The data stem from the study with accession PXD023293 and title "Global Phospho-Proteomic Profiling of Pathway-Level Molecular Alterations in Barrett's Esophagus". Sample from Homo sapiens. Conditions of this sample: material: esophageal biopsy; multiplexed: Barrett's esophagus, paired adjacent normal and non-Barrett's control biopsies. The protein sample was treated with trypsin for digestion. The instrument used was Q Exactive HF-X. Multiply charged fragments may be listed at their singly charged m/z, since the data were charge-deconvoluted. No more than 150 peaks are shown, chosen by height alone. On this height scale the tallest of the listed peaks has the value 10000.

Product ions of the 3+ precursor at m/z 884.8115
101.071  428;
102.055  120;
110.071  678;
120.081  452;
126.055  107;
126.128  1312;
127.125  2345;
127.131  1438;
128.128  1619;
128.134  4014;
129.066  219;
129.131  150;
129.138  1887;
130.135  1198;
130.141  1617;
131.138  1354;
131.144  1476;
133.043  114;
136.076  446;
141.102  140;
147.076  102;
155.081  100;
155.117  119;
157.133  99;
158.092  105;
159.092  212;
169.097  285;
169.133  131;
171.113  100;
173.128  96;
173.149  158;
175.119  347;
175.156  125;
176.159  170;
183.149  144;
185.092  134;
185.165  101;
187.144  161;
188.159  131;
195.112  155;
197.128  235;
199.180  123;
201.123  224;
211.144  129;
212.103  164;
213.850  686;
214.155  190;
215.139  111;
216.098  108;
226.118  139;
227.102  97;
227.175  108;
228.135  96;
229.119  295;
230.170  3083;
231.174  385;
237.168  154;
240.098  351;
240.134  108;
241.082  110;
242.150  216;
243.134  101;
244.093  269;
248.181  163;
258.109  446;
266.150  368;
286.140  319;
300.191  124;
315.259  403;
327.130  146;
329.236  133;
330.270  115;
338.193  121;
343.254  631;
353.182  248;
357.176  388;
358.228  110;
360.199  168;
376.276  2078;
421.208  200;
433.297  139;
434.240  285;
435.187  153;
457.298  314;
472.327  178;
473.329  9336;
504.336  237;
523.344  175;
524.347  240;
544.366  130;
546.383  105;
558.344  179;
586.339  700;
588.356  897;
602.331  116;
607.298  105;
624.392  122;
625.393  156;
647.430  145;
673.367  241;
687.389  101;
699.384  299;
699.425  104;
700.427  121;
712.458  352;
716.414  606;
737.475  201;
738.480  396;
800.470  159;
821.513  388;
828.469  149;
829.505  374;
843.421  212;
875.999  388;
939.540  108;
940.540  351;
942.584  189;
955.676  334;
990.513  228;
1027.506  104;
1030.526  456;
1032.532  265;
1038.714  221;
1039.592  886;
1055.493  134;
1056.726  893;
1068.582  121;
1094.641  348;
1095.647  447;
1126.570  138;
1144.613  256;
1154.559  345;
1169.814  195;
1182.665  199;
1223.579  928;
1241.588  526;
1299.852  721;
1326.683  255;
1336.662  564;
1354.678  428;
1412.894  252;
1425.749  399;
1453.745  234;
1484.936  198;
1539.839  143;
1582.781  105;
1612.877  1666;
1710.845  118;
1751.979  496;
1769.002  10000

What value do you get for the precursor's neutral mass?
2651.413 Da, i.e. (m/z − 1.00728) × 3.

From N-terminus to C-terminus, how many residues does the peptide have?
It has 22 residues.

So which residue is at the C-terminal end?
Lysine (K).

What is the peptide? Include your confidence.
IGDYVQQHGGVSLVEQLLQDPK[TMT6plex] [secure, 99%]

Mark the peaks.
473.329 = y(2) | 128.134 = tag reporter | 230.170 = cleaved tag | 127.125 = tag reporter | 376.276 = y(1) | 129.138 = tag reporter | 128.128 = tag reporter | 130.141 = tag reporter | 131.144 = tag reporter | 127.131 = tag reporter | 131.138 = tag reporter | 126.128 = tag reporter | 130.135 = tag reporter | 1223.579 = b(12)-H2O | 588.356 = y(3) | 110.071 = imm(H) | 716.414 = y(4) | 1336.662 = b(13)-H2O | 1241.588 = b(12) | 136.076 = imm(Y) | 1354.678 = b(13) | 101.071 = imm(Q) | 1425.749 = a(14) | 357.176 = internal VEQ | 231.174 = cleaved tag 13C | 829.505 = y(5) | 1154.559 = b(11) | 286.140 = b(3) | 699.384 = y(4)-NH3 | 1326.683 = a(13) | 1453.745 = b(14) | 1182.665 = y(8)-NH3 | 942.584 = y(6) | 237.168 = y(2)²⁺ | 435.187 = internal GDYV | 129.131 = tag reporter | 1126.570 = a(11) | 1055.493 = b(10) | 300.191 = internal VSL | 102.055 = imm(E) | 1710.845 = b(16) | 1582.781 = b(15) | 171.113 = b(2)

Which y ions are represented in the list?
y1, y2, y3, y4, y5 and y6.

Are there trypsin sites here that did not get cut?
It has none.